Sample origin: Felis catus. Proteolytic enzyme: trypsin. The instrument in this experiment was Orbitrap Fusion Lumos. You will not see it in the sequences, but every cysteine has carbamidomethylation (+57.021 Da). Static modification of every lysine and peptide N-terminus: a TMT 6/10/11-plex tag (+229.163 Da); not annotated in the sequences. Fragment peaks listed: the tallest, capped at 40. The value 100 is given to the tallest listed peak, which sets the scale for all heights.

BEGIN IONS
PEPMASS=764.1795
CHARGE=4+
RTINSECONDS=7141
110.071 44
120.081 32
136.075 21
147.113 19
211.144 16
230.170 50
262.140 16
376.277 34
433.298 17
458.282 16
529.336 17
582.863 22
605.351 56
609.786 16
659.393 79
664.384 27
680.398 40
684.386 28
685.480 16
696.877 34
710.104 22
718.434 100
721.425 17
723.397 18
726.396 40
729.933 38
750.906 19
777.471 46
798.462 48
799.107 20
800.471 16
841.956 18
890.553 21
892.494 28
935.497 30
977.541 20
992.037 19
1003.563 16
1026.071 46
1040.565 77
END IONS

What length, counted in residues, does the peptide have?
22 amino acid residues.

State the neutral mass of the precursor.
Neutral mass: 3052.689 Da; formula: (m/z − 1.00728) × 4.

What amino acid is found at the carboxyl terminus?
K (lysine).

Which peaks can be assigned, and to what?
mz,ion
110.071,imm. H
120.081,imm. F
211.144,internal-LP
230.170,cleaved tag
376.277,y1
433.298,y2
458.282,b2
605.351,b3
659.393,y4
680.398,y8^2
684.386,y15^3
718.434,b4
721.425,y9-NH3^2
729.933,y9^2
798.462,y10^2
799.107,b18^3
892.494,y12^2
977.541,y14^2
1003.563,b7
1026.071,y15^2

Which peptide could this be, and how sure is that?
EVFLPSTPGLGMHVEVKDPEGK (secure)

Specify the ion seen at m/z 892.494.
Peak at m/z 892.494, assigned y12^2: the last 12 residues (GMHVEVKDPEGK), charge 2+.